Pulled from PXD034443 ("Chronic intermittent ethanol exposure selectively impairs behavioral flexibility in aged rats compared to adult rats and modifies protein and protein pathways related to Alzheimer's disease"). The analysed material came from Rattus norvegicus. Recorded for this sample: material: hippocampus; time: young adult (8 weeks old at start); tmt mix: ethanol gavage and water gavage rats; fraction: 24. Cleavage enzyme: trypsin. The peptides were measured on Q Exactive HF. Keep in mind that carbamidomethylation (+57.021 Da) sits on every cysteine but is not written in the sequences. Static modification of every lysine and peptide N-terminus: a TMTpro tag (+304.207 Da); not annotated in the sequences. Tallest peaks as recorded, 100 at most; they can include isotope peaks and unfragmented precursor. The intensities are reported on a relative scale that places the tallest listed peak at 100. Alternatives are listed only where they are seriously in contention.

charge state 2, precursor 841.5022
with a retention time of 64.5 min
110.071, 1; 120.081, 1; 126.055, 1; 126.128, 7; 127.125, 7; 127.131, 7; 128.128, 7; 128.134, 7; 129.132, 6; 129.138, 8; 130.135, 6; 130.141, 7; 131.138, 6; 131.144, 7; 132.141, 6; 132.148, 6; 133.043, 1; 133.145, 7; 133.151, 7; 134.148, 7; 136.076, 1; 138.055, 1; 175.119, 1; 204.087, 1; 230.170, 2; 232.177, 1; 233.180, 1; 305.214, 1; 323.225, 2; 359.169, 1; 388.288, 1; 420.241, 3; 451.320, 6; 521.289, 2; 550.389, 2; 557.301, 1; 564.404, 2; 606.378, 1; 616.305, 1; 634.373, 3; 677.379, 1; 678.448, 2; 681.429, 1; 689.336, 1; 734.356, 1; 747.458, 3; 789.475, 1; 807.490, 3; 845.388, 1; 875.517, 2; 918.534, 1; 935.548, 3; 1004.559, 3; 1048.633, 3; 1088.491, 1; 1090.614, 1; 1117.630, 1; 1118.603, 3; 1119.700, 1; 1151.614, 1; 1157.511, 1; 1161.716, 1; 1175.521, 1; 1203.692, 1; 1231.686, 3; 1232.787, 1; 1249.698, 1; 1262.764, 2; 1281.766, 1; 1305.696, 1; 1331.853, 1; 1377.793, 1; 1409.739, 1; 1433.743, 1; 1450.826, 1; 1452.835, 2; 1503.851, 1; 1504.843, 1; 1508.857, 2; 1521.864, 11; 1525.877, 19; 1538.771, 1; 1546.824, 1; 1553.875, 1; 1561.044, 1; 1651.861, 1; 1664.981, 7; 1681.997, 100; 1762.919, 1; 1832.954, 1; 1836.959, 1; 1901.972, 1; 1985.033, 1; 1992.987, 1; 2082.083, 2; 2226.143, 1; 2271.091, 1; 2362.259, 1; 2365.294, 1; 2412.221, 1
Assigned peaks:
451.320 y1+
564.404 y2+
678.448 y3+
807.490 y4+
935.548 y5+
1048.633 y6+
1161.716 y7+
1262.764 y8+
420.241 b1+
521.289 b2+
634.373 b3+
747.458 b4+
875.517 b5+
1004.559 b6+
1118.603 b7+
1231.686 b8+
789.475 y4-H2O+
606.378 a3+
1203.692 a8+
1681.997 parent+
305.214 whole tag
126.128 tag reporter
127.125 tag reporter
127.131 tag reporter
128.128 tag reporter
128.134 tag reporter
129.132 tag reporter
129.138 tag reporter
130.135 tag reporter
130.141 tag reporter
131.138 tag reporter
131.144 tag reporter
132.141 tag reporter
132.148 tag reporter
133.145 tag reporter
133.151 tag reporter
134.148 tag reporter
First choice: DTILQENLK 99%
Modifications: only the fixed ones
Chemical formula: C62[13C]14H130N14[15N]4O23
Calculated monoisotopic mass: 1680.9907 Da
Precursor error: -0.5 ppm
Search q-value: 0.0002
From protein: Guanine nucleotide-binding protein subunit alpha-12 (Gna12, Q63210)
Residues: 366-374
Protein's organism: Rattus norvegicus
Observed mass: 1680.990 Da